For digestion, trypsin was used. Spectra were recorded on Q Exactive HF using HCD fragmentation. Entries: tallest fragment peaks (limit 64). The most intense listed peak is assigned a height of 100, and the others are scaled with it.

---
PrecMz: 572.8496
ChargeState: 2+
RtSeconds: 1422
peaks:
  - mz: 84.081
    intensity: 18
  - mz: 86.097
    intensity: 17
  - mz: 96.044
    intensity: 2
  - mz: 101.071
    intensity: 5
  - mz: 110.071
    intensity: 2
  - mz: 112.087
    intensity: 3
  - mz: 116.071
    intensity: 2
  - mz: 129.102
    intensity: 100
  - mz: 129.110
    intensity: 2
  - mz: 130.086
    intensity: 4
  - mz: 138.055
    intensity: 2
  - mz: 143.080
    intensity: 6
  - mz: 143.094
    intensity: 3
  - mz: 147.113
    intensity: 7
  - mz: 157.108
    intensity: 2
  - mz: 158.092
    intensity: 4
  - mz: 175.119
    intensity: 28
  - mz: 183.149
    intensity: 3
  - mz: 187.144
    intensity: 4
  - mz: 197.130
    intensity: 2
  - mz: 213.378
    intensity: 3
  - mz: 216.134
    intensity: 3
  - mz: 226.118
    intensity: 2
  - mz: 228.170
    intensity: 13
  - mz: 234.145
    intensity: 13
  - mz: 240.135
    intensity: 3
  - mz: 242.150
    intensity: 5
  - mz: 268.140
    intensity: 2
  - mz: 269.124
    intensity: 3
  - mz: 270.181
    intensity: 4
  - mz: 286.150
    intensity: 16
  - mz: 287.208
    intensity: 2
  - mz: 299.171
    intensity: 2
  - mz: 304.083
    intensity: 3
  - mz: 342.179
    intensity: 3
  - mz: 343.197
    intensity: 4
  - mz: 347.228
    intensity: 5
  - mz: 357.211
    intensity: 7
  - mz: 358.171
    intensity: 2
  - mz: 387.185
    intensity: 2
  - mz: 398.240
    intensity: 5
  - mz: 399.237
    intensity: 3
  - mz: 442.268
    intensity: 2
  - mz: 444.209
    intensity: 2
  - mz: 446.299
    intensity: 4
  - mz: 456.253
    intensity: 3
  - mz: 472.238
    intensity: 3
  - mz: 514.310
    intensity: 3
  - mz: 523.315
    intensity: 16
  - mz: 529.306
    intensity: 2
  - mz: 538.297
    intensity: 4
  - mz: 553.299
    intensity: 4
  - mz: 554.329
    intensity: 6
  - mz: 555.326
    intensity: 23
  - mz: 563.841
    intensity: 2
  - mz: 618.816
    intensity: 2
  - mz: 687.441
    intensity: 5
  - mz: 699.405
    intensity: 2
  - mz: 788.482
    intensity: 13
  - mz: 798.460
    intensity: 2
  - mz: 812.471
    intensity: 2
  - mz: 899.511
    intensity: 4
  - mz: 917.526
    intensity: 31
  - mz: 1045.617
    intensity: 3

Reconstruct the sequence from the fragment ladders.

At charge 2+, a precursor m/z of 572.8496 gives a neutral mass of 1143.685 Da.

y series read C-terminus first; origin at water plus a proton (19.018):
y1 147.113: +128.095 = K
y2 234.145: +87.032 = S
y3 347.228: +113.083 = L/I
y4 446.299: +99.071 = V
y6 687.441: +241.142 = a gap that fits L/I + Q (order open)
y7 788.482: +101.041 = T
y8 917.526: +129.044 = E
y9 1045.617: +128.091 = K
Spacing between the final y ion and MH+: 99.07 = V

b series, read from the N-terminus, starting from a proton (1.007):
b2 228.170: +227.163 = a gap that fits K + V (order open)
b3 357.211: +129.041 = E
b 699.405: +342.194 = a gap that fits R + W (order open)
b 798.460: +99.055 = V
MH+ minus water minus the last b ion: 328.22 = a gap, left open

These steps get as far as VKET[241.142 Da]VLSK, leaving the gaps open. Any L could be I.

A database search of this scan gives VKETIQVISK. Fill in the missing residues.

241.142 = IQ (calculated 241.143)
The whole peptide comes to 1143.686 Da, against 1143.685 measured.

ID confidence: very strong
Ions assigned: 147.113 [y1], 234.145 [y2], 347.228 [y3], 446.299 [y4], 687.441 [y6], 788.482 [y7], 917.526 [y8], 1045.617 [y9], 523.315 [y9²⁺], 228.170 [b2], 357.211 [b3], 699.405 [b6], 798.460 [b7], 129.102 [y1-H2O], 130.086 [y1-NH3], 216.134 [y2-H2O], 899.511 [y8-H2O], 514.310 [y9-H2O²⁺], 554.329 [b5-NH3], 563.841 [precursor-H2O²⁺], 343.197 [TIQ internal], 442.268 [TIQV internal], 472.238 [ETIQ internal], 84.081 [immonium K-NH3], 86.097 [immonium L/I], 101.071 [immonium Q]